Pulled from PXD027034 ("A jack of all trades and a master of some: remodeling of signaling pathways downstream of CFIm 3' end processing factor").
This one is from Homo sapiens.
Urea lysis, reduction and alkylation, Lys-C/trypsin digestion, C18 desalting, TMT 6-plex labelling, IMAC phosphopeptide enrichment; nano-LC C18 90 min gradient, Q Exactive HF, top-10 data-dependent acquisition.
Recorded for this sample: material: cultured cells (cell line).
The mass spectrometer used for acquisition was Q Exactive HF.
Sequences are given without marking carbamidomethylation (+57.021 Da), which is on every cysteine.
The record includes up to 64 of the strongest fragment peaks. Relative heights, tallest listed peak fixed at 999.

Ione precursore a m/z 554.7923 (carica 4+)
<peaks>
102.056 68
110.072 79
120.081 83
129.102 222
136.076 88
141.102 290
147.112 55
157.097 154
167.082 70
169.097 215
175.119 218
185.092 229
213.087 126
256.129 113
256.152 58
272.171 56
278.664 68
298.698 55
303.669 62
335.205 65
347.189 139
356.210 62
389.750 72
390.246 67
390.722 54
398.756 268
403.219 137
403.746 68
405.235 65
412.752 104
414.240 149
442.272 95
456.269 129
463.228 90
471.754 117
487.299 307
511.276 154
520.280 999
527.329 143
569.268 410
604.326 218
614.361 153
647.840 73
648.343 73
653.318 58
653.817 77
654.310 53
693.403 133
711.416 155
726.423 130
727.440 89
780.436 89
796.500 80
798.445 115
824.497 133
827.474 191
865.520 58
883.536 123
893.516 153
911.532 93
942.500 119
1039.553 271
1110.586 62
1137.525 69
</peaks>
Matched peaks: y1 +R = 175.12, y3 +SK = 390.25, y4 +P = 487.30, y8²⁺ = 463.23, y10 +PD = 1137.53, y10²⁺ = 569.27, y12²⁺ +PA = 653.32, b3 +KRE = 414.24, b4 +L = 527.33, b6 +PS = 711.42, b6²⁺ = 356.21, b7 +L = 824.50, b7²⁺ = 412.75, b8 +S = 911.53, b8²⁺ = 456.27, y5-H3PO4²⁺ = 278.66, y6-H3PO4²⁺ = 335.21, y7-H3PO4 = 726.42, y8-H3PO4 = 827.47, y9-H3PO4 = 942.50, y9-H3PO4²⁺ = 471.75, y10-H3PO4 = 1039.55, y10-H3PO4²⁺ = 520.28, y11-H3PO4 = 1110.59, y12-H3PO4²⁺ = 604.33, y13-H3PO4²⁺ = 647.84, b6-H2O = 693.40, b7-H2O²⁺ = 403.75, b8-H2O = 893.52, a7 = 796.50, a8 = 883.54, int PA-CO = 141.10, int PS-CO = 157.10, int PS-H2O = 167.08, int PA = 169.10, int PS = 185.09, int PD = 213.09, int SPA = 256.13, immonium E = 102.06, y13-H3PO4²⁺+i = 648.34, y12²⁺+i = 653.82, y12²⁺+2i = 654.31
Peptide: KRELPSLSPAPDTGLS[Phospho]PSKR (almost certain)
Modifications: phosphorylation on S16 | Formula: C92H159N28O33P | Monoisotopic mass: 2215.1362 Da | Cleavages seen: 10 of 19 | Taxon: Homo sapiens | Precursor neutral mass: 2215.140 Da